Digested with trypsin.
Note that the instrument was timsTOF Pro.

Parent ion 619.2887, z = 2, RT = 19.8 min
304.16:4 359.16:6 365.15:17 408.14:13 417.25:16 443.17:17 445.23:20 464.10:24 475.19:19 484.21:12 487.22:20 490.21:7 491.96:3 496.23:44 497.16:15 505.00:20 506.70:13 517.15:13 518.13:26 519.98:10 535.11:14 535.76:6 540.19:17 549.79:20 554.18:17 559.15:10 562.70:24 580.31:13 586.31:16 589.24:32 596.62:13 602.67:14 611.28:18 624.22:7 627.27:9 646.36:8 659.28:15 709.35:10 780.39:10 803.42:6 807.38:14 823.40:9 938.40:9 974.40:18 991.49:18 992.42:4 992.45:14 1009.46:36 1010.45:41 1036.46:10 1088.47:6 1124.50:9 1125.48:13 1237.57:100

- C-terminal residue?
  It is arginine (R).

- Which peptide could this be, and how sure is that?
  IDADNEYIER
How sure: high, 99%

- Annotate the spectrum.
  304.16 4 y2
359.16 6 none
365.15 17 none
408.14 13 none
417.25 16 y3
443.17 17 none
445.23 20 none
464.10 24 none
475.19 19 none
484.21 12 none
487.22 20 none
490.21 7 none
491.96 3 none
496.23 44 y8-H2O²⁺
497.16 15 none
505.00 20 none
506.70 13 none
517.15 13 none
518.13 26 none
519.98 10 none
535.11 14 none
535.76 6 none
540.19 17 none
549.79 20 none
554.18 17 none
559.15 10 none
562.70 24 none
580.31 13 y4
586.31 16 none
589.24 32 none
596.62 13 none
602.67 14 none
611.28 18 none
624.22 7 none
627.27 9 none
646.36 8 none
659.28 15 none
709.35 10 y5
780.39 10 none
803.42 6 none
807.38 14 none
823.40 9 y6
938.40 9 y7
974.40 18 none
991.49 18 none
992.42 4 y8-NH3
992.45 14 none
1009.46 36 y8
1010.45 41 y8 isotope
1036.46 10 none
1088.47 6 none
1124.50 9 y9
1125.48 13 none
1237.57 100 p

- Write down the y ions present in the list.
  y2, y3, y4, y5, y6, y7, y8 and y9.

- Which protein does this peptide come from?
  Polyisoprenylphosphate hexose-1-phosphotransferase pssZ (pssZ, A0A0H3CAQ7), residues 184 to 193.